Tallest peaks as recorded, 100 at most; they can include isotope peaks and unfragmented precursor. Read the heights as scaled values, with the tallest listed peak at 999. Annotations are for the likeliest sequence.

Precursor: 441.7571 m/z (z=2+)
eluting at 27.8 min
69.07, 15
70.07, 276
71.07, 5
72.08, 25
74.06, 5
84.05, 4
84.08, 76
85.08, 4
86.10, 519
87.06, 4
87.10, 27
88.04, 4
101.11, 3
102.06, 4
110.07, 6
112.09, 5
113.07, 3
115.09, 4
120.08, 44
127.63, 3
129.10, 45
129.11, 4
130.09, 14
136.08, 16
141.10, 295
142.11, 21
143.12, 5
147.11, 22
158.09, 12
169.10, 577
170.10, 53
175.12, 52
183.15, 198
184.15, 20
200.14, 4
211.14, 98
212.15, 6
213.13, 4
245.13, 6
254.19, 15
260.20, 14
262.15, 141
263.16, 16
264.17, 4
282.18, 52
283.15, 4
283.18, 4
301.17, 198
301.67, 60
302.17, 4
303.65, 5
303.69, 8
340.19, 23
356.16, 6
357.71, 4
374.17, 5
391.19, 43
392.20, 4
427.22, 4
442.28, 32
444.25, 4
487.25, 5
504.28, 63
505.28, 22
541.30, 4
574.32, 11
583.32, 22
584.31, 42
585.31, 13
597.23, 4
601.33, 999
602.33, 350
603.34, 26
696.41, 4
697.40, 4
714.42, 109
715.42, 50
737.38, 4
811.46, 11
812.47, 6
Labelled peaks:
  175.12 y(1) +R
  262.15 y(2) +S
  391.19 y(3) +E
  504.28 y(4) +L
  601.33 y(5) +P
  301.17 y(5) 2+
  714.42 y(6) +I
  357.71 y(6) 2+
  811.46 y(7) +P
  169.10 b(2) +AP
  282.18 b(3) +I
  158.09 y(1)-NH3
  245.13 y(2)-NH3
  374.17 y(3)-NH3
  487.25 y(4)-NH3
  583.32 y(5)-H2O
  584.31 y(5)-NH3
  264.17 b(3)-H2O
  141.10 a(2)
  254.19 a(3)
  183.15 internal PI-CO
  211.14 internal PI
  340.19 internal PLE
  427.22 internal PLES
  70.07 imm P
  84.05 imm E-H2O
  86.10 imm L/I
  102.06 imm E
  112.09 imm R-NH3
  129.11 imm R
  71.07 imm P M+1
  87.10 imm L/I M+1
  142.11 a(2) M+1
  170.10 b(2) M+1
  184.15 internal PI-CO M+1
  212.15 internal PI M+1
  263.16 y(2) M+1
  283.18 b(3) M+1
  301.67 y(5) 2+ M+1
  302.17 y(5) 2+ M+2
  392.20 y(3) M+1
  505.28 y(4) M+1
  585.31 y(5)-NH3 M+1
  602.33 y(5) M+1
  603.34 y(5) M+2
  715.42 y(6) M+1
  812.47 y(7) M+1
Best hit: APIPLESR
How sure: very high
Next best: none
Molecular formula: C39H67N11O12; Calculated monoisotopic mass: 881.4971 Da; Explained intensity: 92%; Cleavages seen: 7 of 7; Residues the ladder does not order: none

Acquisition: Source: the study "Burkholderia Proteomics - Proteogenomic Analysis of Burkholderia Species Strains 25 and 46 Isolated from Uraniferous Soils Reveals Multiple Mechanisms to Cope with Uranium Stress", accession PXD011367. Species: Burkholderia sp. H5.7(2011). Protein cleavage by trypsin. Acquisition was done on Q Exactive.